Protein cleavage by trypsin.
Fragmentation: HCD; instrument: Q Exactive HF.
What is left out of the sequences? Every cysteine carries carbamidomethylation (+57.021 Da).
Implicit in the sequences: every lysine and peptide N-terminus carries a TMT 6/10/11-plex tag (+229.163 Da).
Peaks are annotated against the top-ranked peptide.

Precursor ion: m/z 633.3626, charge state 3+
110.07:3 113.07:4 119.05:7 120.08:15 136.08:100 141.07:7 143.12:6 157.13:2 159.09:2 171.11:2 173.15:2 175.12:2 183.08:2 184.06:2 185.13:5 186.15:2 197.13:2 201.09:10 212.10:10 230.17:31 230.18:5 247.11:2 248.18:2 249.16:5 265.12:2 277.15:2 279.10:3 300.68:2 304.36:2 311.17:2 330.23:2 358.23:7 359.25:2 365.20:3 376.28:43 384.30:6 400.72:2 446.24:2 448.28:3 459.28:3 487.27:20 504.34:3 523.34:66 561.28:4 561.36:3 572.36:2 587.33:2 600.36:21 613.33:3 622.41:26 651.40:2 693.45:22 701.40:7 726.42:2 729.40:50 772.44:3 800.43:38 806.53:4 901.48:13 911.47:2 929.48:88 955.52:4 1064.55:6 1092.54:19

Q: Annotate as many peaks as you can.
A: {"376.28": "y_1 +K", "523.34": "y_2 +F", "622.41": "y_3 +V", "693.45": "y_4 +A", "806.53": "y_5 +L", "358.23": "b_1 +Q", "487.27": "b_2 +E", "600.36": "b_3 +L", "729.40": "b_4 +E", "800.43": "b_5 +A", "929.48": "b_6 +E", "1092.54": "b_7 +Y", "359.25": "y_1-NH3", "911.47": "b_6-H2O", "330.23": "a_1", "459.28": "a_2", "572.36": "a_3", "701.40": "a_4", "772.44": "a_5", "901.48": "a_6", "1064.55": "a_7", "143.12": "int AV-CO", "157.13": "int LA-CO", "171.11": "int AV", "183.08": "int EA-H2O", "185.13": "int LA", "201.09": "int EA", "249.16": "int YL-CO", "277.15": "int YL", "120.08": "F immonium", "136.08": "Y immonium", "230.17": "whole tag"}

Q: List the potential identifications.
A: QELEAEYLAVFK [99%]

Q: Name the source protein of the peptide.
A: Sorting nexin-5 (SNX5, Q9Y5X3), residues 126 to 137.

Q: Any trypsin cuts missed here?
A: Missed cleavages: none.

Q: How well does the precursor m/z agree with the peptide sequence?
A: The expected m/z is 633.3607, making the error +3.0 ppm.